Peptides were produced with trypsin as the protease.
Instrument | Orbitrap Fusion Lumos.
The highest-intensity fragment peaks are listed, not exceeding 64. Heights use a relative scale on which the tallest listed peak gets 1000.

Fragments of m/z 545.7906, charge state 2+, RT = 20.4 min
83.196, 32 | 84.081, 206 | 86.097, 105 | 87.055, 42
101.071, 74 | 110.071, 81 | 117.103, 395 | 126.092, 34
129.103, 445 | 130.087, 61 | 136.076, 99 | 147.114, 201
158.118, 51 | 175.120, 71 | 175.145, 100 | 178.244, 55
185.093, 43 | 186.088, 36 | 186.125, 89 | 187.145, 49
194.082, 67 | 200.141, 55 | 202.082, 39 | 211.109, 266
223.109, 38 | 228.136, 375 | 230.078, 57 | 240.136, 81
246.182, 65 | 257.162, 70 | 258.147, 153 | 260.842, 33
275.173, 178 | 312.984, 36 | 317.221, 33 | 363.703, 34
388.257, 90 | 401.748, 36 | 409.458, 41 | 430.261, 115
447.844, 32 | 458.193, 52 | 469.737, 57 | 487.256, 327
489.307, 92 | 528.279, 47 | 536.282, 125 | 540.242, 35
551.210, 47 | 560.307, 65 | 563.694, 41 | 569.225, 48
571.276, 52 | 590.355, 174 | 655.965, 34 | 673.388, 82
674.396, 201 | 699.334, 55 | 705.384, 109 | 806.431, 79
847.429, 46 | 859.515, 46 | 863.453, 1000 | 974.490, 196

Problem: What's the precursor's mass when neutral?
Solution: In daltons, 1089.567, from (m/z − 1.00728) × 2.

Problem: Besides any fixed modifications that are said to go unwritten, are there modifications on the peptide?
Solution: Nope.

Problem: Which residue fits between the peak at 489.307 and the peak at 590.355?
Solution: A gap of 101.048 fits threonine (T), residue mass 101.048.

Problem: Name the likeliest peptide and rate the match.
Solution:
1. VQGTDTTIQK (very high, 99%)

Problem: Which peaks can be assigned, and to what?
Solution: 147.114 y1, 275.173 y2, 388.257 y3, 489.307 y4, 590.355 y5, 705.384 y6, 806.431 y7, 863.453 y8, 228.136 b2, 129.103 y1-H2O, 130.087 y1-NH3, 258.147 y2-NH3, 974.490 y9-NH3, 487.256 y9-H2O^2, 211.109 b2-NH3, 200.141 a2, 257.162 a3, 186.088 internal QG, 84.081 imm K-NH3, 86.097 imm L/I, 101.071 imm Q